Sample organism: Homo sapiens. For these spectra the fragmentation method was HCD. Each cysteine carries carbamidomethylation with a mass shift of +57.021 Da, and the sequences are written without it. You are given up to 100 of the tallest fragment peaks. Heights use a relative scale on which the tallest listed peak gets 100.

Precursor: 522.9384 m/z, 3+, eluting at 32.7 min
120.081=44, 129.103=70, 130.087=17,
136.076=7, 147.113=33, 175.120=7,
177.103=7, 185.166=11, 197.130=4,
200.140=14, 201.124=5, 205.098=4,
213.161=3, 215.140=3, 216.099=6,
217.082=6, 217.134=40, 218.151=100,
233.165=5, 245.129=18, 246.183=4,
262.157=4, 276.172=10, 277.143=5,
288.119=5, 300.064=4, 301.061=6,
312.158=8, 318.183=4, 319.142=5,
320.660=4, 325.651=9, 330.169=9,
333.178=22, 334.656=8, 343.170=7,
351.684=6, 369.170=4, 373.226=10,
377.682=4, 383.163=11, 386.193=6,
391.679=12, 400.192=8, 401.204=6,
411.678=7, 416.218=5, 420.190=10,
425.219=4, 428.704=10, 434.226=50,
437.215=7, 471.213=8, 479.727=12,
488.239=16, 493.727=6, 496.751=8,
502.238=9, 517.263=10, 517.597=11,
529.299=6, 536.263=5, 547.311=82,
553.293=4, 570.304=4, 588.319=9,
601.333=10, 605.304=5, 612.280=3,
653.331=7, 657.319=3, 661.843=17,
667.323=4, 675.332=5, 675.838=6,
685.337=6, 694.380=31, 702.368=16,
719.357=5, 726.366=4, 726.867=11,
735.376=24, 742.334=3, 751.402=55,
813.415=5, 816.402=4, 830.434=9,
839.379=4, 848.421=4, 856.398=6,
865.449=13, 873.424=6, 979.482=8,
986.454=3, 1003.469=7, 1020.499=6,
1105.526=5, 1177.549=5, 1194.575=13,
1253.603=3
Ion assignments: 147.113: y1, 218.151: y2, 333.178: y3, 434.226: y4, 547.311: y5, 694.380: y6, 751.402: y7, 865.449: y8, 979.482: y9, 1194.575: y11, 661.843: y12++, 735.376: y13++, 245.129: b2, 373.226: b3, 588.319: b5, 702.368: b6, 351.684: b6++, 816.402: b7, 873.424: b8, 437.215: b8++, 1020.499: b9, 675.332: b12++, 129.103: y1-H2O, 130.087: y1-NH3, 200.140: y2-H2O, 201.124: y2-NH3, 416.218: y4-H2O, 529.299: y5-H2O, 848.421: y8-NH3, 1177.549: y11-NH3, 653.331: y12-NH3++, 726.366: y13-H2O++, 726.867: y13-NH3++, 570.304: b5-H2O, 685.337: b6-NH3, 343.170: b6-NH3++, 400.192: b7-NH3++, 856.398: b8-NH3, 428.704: b8-NH3++, 1003.469: b9-NH3, 502.238: b9-NH3++, 217.134: a2, 517.263: precursor-NH3+++, 177.103: GF-CO internal, 197.130: LT-H2O internal, 205.098: GF internal, 215.140: LT internal, 216.099: SQ internal, 217.082: TD internal, 276.172: FK internal, 288.119: TDA internal, 312.158: LTD-H2O internal, 318.183: GFL internal, 319.142: NGF internal, 330.169: LTD internal, 401.204: LTDA internal, 120.081: F immonium, 517.597: precursor-NH3+++ 13C, 675.838: b12++ 13C
First choice: PFKSQNNGFLTDAK - almost certain
Molecular formula: C70H107N19O22 | Bonds covered: 12 of 13 | Source protein: Inhibitory synaptic factor 2A (INSYN2A, Q6ZSG2) | Location: 135-148